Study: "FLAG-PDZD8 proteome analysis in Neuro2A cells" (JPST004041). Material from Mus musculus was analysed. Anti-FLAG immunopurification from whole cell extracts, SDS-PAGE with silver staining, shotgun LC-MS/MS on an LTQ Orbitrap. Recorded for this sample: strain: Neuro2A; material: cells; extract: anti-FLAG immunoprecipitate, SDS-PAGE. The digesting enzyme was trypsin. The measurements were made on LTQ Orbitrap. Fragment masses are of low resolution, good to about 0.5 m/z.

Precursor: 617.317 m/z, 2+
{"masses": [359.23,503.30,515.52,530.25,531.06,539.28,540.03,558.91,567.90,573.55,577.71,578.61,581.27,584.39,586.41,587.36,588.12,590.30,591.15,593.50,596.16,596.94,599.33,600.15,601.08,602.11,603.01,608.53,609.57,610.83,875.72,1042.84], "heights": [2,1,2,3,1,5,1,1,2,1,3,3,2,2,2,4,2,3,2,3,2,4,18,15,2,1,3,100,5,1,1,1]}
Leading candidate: RSDRETGASVR
Assignment confidence: firm
Alternatives: none in contention
Bonds covered: 2 of 10
Source protein: Nuclear valosin-containing protein-like (Nvl, Q9DBY8)
Interpreted peaks:
539.28 → y10++
590.30 → y6
591.15 → y6 isotope
608.53 → parent-H2O++